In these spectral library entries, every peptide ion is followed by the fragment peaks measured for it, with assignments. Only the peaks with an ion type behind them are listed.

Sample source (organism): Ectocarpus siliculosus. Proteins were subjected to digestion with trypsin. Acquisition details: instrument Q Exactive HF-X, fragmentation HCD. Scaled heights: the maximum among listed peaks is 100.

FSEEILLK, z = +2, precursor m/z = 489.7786
(84.081, 26) (immonium K-NH3)
(86.097, 34) (immonium L/I)
(120.081, 100) (immonium F)
(129.102, 10) (y1-H2O)
(130.086, 7) (y1-NH3)
(147.113, 12) (y1)
(207.113, 24) (a2)
(235.107, 8) (b2)
(260.197, 7) (y2)
(373.281, 5) (y3)
(744.451, 5) (y6)
(831.481, 10) (y7)
How sure: secure, 99%

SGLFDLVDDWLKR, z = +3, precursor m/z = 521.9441
(117.066, 13) (a2)
(120.081, 70) (immonium F)
(143.118, 15) (internal GL-CO)
(145.061, 20) (b2)
(159.092, 7) (immonium W)
(171.112, 5) (internal GL)
(175.119, 28) (y1)
(185.165, 17) (internal LV-CO)
(201.124, 40) (internal DL-CO)
(213.160, 6) (internal LV)
(229.118, 30) (internal DL)
(230.150, 4) (a3)
(233.165, 21) (internal LF-CO)
(235.108, 14) (internal FD-CO)
(240.134, 3) (b3-H2O)
(258.145, 33) (b3)
(261.161, 5) (internal LF)
(263.103, 40) (internal FD)
(301.694, 4) (y4²⁺)
(303.214, 13) (y2)
(328.186, 7) (internal DLV)
(330.131, 3) (internal VDD)
(359.205, 7) (y5²⁺)
(376.187, 39) (internal LFD)
(416.298, 13) (y3)
(416.719, 10) (y6²⁺)
(443.214, 3) (internal DLVD)
(466.254, 36) (y7²⁺)
(580.309, 44) (y9²⁺)
(602.377, 28) (y4)
(644.833, 4) (y10-H2O²⁺)
(653.843, 50) (y10²⁺)
(710.380, 5) (y11²⁺)
(717.403, 32) (y5)
(738.899, 5) (y12²⁺)
(814.424, 5) (y6-H2O)
(815.411, 5) (y6-NH3)
(832.431, 100) (y6)
(931.499, 55) (y7)
(1044.583, 16) (y8)
(1159.606, 15) (y9)
How sure: secure, 99%

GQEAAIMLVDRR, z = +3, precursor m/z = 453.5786
(101.071, 15) (immonium Q)
(102.056, 18) (immonium E)
(158.092, 20) (a2)
(166.114, 17) (y2²⁺)
(169.061, 49) (b2-NH3)
(175.119, 62) (y1)
(186.088, 55) (b2)
(272.126, 17) (internal EAA)
(331.220, 47) (y2)
(395.223, 23) (y6²⁺)
(451.767, 34) (y7²⁺)
(487.284, 50) (y8²⁺)
(522.804, 73) (y9²⁺)
(578.318, 23) (y10-H2O²⁺)
(587.325, 100) (y10²⁺)
(641.373, 10) (y5-NH3)
(642.839, 29) (y11-NH3²⁺)
(772.421, 15) (y6-NH3)
How sure: secure, 99%

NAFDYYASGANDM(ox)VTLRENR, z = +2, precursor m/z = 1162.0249
(175.119, 4) (y1)
(186.088, 2) (b2)
(289.162, 5) (y2)
(333.155, 1) (b3)
(418.202, 1) (y3)
(448.183, 2) (b4)
(557.283, 1) (y4-NH3)
(611.246, 2) (b5)
(771.412, 2) (y6-NH3)
(774.306, 2) (b6)
(845.347, 1) (b7)
(906.438, 14) (y16-CH4SO²⁺)
(938.439, 11) (y16²⁺)
(970.542, 7) (y8-CH4SO)
(1034.540, 5) (y8)
(1130.032, 100) (prec-CH4SO²⁺)
(1153.521, 13) (prec-NH3²⁺)
(1289.516, 3) (b12)
(1461.688, 1) (y13-NH3)
How sure: secure, 99%

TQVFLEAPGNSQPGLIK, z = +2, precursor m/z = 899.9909
(129.102, 18) (y1-H2O)
(130.087, 6) (y1-NH3)
(143.118, 6) (internal GL-CO)
(147.113, 11) (y1)
(171.113, 7) (internal GL)
(215.139, 6) (internal LE-CO)
(226.119, 8) (internal QP)
(228.134, 6) (internal QV)
(230.114, 97) (b2)
(233.165, 6) (internal FL-CO)
(243.133, 9) (internal LE)
(247.143, 11) (internal VF)
(260.195, 7) (y2)
(261.159, 12) (internal FL)
(268.166, 6) (internal PGL)
(329.182, 56) (b3)
(375.203, 6) (internal QVF)
(390.203, 7) (internal FLE)
(448.256, 7) (y9-H2O²⁺)
(476.250, 16) (b4)
(484.212, 10) (internal PGNSQ)
(527.355, 64) (y5)
(571.326, 6) (b5-H2O)
(589.336, 8) (b5)
(718.375, 8) (b6)
(771.412, 6) (b7-H2O)
(789.420, 7) (b7)
(1010.566, 100) (y10)
(1081.603, 38) (y11)
(1210.646, 24) (y12)
(1323.732, 14) (y13)
(1470.798, 16) (y14)
How sure: secure, 99%